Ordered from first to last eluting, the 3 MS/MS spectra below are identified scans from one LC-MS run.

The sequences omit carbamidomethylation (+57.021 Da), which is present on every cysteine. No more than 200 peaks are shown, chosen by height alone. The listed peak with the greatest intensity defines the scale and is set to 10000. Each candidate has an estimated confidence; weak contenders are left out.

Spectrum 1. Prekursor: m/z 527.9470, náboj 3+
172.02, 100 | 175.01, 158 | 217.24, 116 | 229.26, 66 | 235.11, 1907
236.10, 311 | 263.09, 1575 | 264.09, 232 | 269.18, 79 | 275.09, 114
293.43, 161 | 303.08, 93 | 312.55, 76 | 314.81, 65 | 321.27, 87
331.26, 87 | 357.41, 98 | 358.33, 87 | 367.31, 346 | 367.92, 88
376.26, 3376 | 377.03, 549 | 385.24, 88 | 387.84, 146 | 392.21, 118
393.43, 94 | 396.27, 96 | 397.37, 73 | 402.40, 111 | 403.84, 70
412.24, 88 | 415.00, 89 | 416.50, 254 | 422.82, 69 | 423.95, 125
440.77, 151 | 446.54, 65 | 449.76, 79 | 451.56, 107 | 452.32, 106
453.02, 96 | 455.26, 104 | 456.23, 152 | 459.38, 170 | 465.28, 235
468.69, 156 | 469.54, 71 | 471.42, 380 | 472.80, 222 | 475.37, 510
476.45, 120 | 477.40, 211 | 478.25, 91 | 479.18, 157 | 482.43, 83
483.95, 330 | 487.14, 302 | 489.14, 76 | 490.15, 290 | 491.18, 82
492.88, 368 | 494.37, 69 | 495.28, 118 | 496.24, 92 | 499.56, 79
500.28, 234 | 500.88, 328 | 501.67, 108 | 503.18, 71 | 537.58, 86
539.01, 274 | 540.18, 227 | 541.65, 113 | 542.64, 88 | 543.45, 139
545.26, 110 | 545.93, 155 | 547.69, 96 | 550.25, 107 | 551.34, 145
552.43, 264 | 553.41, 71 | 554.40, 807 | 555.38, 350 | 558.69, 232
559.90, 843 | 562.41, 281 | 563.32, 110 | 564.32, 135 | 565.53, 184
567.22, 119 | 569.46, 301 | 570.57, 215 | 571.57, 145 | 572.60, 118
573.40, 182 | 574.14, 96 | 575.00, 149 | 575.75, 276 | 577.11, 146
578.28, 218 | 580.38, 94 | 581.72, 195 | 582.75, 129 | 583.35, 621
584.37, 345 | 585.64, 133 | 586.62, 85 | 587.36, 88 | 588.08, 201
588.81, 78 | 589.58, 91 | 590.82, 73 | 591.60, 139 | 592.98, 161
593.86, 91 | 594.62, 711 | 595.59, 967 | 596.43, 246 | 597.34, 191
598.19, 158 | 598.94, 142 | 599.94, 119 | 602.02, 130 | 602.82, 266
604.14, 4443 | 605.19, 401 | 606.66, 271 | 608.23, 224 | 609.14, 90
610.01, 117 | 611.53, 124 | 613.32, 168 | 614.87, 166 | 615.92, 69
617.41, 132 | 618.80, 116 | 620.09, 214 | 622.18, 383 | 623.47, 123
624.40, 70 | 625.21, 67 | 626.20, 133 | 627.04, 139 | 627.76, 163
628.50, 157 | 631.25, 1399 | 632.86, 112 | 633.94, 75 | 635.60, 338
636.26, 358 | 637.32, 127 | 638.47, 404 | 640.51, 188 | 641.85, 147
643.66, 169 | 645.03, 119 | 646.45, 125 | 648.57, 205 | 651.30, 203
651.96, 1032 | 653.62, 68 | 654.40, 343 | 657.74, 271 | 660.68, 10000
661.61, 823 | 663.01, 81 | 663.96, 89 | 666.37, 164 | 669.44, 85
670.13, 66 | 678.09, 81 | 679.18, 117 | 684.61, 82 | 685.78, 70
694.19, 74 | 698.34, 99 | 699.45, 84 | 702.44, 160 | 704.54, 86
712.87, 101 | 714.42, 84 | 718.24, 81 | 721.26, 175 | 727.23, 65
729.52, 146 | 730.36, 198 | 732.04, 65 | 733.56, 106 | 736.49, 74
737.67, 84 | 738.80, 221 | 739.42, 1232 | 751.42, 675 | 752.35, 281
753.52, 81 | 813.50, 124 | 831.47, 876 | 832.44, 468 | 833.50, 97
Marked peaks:
  235.11 a2
  263.09 b2
  376.26 b3 or y7^2
  475.37 b4
  476.45 b4 M+1
  554.40 y10^2
  583.35 y5
  604.14 y11^2
  654.40 y6
  660.68 y12^2
  751.42 y7
  752.35 y7 M+1
  831.47 b7
  832.44 b7 M+1
Shortlist:
1. DFLVKVEPASRAYS, 0.99
Formula: C72H112N18O22
Precursor mass error: -0.4 ppm
Cleavages seen: 6 of 13
Order taken from the database: D1-F2, K5-E7, S10-S14

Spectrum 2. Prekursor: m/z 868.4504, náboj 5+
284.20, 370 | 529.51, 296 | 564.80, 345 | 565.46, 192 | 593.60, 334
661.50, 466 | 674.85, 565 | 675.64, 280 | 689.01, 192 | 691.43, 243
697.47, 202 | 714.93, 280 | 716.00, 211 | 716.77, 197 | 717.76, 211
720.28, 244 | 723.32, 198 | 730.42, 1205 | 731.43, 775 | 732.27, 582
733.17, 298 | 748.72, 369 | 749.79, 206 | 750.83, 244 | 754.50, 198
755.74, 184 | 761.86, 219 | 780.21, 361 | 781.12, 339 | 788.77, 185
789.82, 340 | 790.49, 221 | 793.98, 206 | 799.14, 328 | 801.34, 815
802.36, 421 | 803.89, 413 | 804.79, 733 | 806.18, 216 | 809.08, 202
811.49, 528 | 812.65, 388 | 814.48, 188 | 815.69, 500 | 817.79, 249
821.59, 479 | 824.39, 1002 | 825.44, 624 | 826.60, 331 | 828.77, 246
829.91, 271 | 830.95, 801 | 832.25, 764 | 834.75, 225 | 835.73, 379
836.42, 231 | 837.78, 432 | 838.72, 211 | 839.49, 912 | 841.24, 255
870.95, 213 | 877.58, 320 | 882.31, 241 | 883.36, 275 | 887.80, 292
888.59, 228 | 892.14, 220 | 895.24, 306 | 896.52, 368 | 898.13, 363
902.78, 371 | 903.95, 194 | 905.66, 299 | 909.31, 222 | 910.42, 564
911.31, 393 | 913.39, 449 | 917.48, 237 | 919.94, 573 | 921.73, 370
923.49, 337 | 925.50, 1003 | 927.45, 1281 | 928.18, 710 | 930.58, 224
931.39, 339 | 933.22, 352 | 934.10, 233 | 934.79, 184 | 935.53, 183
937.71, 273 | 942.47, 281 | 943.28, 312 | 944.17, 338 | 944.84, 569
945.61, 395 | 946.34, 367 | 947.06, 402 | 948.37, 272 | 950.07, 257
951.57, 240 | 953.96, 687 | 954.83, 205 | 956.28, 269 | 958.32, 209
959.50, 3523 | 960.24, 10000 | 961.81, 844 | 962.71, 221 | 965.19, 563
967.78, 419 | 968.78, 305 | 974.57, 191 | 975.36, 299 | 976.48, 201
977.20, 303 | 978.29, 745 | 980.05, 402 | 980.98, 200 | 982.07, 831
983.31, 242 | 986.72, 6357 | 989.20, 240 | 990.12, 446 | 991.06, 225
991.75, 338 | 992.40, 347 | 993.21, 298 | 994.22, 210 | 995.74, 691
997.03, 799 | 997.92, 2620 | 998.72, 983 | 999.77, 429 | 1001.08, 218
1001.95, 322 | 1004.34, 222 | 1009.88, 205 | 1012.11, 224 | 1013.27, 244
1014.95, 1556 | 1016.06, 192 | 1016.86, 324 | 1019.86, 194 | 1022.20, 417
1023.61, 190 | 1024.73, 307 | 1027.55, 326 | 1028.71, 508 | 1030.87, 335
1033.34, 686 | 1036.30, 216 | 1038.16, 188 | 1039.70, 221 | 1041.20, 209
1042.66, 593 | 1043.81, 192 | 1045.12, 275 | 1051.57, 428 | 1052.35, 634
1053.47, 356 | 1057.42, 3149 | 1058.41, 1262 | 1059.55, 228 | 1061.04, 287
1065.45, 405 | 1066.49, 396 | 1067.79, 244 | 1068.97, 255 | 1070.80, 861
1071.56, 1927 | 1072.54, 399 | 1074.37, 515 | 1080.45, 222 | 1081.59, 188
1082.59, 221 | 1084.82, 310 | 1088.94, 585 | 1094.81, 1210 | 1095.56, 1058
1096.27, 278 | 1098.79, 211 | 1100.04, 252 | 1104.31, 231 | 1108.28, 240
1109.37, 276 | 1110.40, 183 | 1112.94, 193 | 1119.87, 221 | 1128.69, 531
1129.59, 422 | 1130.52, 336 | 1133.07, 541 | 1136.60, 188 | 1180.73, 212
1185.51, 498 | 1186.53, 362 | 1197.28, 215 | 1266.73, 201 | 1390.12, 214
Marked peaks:
  730.42 y7
  801.34 y8
  802.36 y8 M+1
  927.45 b8-NH3 or y26^3
  959.50 y27^3
  986.72 b18^2
  997.92 y28^3
  1057.42 b9
  1058.41 b9 M+1
  1071.56 y20^2
  1094.81 y31^3
  1185.51 b11
  1186.53 b11 M+1
Shortlist:
1. DPAIYERVLAGYNPPPFAPKSGIKIQVNENEEAPETAANK, 0.90
Formula: C194H301N51O62
Precursor mass error: +4.3 ppm
Cleavages seen: 8 of 39
Order taken from the database: D1-L9, A10-G11, P14-A18, P19-K20, S21-E32, P34-K40

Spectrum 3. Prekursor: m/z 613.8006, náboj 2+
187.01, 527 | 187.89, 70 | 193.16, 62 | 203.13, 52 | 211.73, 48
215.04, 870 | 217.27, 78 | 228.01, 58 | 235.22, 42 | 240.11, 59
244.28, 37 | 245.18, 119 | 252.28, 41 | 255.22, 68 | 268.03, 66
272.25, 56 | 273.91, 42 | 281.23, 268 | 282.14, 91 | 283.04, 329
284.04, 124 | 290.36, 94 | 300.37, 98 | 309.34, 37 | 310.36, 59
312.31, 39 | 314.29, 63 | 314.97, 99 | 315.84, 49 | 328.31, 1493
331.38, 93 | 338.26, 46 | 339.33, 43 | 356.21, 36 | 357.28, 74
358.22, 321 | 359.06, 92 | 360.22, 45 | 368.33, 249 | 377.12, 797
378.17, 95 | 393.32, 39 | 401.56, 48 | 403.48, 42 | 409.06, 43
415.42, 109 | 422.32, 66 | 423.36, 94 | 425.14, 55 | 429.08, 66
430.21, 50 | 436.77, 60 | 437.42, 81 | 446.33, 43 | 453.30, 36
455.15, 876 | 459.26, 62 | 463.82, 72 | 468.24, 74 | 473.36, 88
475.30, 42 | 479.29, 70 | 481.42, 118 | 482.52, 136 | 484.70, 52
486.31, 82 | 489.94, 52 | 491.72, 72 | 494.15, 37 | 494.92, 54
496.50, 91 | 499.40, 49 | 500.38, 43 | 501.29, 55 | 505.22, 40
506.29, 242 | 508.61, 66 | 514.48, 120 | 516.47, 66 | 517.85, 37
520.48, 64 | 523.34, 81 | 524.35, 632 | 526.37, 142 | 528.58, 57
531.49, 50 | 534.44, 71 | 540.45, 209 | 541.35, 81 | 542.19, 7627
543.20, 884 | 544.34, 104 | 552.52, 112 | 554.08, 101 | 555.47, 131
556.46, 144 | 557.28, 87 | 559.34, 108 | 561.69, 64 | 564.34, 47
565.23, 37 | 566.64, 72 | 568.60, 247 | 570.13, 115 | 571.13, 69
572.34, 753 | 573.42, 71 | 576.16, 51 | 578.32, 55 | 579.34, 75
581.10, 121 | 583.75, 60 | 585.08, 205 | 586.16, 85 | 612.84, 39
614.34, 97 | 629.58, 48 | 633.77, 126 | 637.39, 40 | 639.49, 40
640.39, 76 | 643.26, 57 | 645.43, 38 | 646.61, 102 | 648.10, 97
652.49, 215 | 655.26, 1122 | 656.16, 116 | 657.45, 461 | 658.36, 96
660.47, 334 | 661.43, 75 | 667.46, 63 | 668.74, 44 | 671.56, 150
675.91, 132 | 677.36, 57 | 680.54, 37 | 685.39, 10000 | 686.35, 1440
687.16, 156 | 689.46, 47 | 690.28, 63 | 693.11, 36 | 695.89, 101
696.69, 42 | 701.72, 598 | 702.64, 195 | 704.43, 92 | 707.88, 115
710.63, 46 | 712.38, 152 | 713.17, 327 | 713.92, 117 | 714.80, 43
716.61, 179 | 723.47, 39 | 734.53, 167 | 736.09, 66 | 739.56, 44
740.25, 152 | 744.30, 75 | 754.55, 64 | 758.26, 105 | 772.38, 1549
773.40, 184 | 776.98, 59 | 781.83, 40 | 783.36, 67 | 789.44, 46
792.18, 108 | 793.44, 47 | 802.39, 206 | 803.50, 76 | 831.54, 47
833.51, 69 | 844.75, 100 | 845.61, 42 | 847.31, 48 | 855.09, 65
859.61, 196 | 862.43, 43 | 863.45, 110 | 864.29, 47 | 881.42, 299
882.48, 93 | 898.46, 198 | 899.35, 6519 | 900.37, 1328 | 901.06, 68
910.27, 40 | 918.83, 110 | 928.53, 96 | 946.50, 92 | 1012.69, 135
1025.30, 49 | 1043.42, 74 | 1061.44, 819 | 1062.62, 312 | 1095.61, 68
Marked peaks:
  187.01 a2
  215.04 b2
  281.23 y2
  328.31 b3
  455.15 y4
  542.19 y5
  543.20 y5 M+1
  572.34 b5
  573.42 b5 M+1
  655.26 y6
  656.16 y6 M+1
  657.45 a6
  685.39 b6
  686.35 b6 M+1
  772.38 b7
  773.40 b7 M+1
  802.39 y7
  803.50 y7 M+1
  881.42 y8-H2O
  882.48 y8-H2O M+1
  899.35 y8
  900.37 y8 M+1
  1061.44 b10
  1062.62 b10 M+1
Shortlist:
1. DVIPFLSSSDF, 0.99
Formula: C57H83N11O19
Precursor mass error: -0.0 ppm
Cleavages seen: 8 of 10
Order taken from the database: D1-V2

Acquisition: Species of origin: Schizosaccharomyces pombe OY26. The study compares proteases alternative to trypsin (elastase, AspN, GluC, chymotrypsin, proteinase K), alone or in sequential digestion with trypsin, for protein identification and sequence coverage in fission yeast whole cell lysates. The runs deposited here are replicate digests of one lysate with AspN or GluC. Recorded for this sample: strain: oy26; material: whole cell lysate; extract: in-gel digest with AspN. The sample was digested using Asp-N. Tandem mass spectra were obtained on LTQ Orbitrap Elite by means of CID fragmentation. MS2 resolution: low (0.5 m/z tolerance).